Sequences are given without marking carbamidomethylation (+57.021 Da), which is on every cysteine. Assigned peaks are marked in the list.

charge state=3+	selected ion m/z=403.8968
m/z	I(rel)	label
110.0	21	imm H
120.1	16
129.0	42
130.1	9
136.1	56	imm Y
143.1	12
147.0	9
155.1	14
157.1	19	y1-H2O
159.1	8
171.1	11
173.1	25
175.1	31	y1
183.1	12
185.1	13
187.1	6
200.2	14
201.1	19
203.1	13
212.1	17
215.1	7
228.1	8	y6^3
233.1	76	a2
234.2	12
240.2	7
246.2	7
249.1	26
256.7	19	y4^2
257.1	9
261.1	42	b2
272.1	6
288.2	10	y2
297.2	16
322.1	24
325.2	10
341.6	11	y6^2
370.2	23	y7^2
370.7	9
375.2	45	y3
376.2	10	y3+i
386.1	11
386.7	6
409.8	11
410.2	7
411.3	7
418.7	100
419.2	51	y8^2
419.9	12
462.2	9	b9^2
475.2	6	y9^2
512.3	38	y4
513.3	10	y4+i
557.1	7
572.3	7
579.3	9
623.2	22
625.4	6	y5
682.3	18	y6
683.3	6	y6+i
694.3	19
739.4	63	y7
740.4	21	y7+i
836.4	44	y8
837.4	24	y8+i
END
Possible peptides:
1) PYLPGGLHSIR | 99%
Monoisotopic mass: 1208.6666 Da
Error: +1.6 ppm
Share of listed intensity explained: 53%

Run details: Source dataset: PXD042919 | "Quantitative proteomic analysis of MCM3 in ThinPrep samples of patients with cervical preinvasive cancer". Sample source (organism): Homo sapiens. Recorded for this sample: material: cervical cytology cells (ThinPrep liquid-based sample); method: Orbitrap Fusion Lumos, DDA. Proteolysis was carried out with trypsin. Fragments were measured at unit resolution, so match them within 0.5 m/z.